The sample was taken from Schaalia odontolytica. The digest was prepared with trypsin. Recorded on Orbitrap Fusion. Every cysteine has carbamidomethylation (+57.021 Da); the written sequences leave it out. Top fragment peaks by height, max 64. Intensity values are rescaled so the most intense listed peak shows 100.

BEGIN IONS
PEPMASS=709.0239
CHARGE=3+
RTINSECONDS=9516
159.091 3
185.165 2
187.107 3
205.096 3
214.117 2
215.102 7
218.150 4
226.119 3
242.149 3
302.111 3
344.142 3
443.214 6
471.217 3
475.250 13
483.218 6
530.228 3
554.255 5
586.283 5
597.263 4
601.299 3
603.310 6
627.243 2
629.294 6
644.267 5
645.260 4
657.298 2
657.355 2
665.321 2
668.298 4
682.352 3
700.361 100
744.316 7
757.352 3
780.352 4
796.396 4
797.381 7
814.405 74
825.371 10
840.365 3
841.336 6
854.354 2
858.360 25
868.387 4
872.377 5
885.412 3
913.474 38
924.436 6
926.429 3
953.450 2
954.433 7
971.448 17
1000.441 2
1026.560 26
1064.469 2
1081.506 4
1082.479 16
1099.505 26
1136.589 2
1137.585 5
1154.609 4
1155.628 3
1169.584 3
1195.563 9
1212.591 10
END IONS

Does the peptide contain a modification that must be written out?
No, nothing to report.

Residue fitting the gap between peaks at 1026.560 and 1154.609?
Gap 128.049: glutamine (Q), residue mass 128.059.

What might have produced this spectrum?
VDLDWDNLQLVNPQGAEAK (firm)

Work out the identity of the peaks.
159.09 → immonium W
187.11 → a2
214.12 → int. VN
215.10 → b2
218.15 → y2
226.12 → int. PQ
242.15 → int. LQ
302.11 → int. DW
443.21 → b4
471.22 → int. DNLQ
475.25 → y5
483.22 → int. PQGAE
530.23 → int. DLDW
554.26 → int. PQGAEA
586.28 → y6-NH3
601.30 → a5
603.31 → y6
629.29 → b5
682.35 → y7-H2O
700.36 → y7
744.32 → b6
796.40 → y8-H2O
797.38 → y8-NH3
814.41 → y8
841.34 → b7-NH3
858.36 → b7
913.47 → y9
971.45 → b8
1026.56 → y10
1082.48 → b9-NH3
1099.51 → b9
1137.59 → y11-NH3
1154.61 → y11
1195.56 → b10-NH3
1212.59 → b10

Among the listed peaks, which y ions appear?
y2, y5, y6, y7, y8, y9, y10 and y11.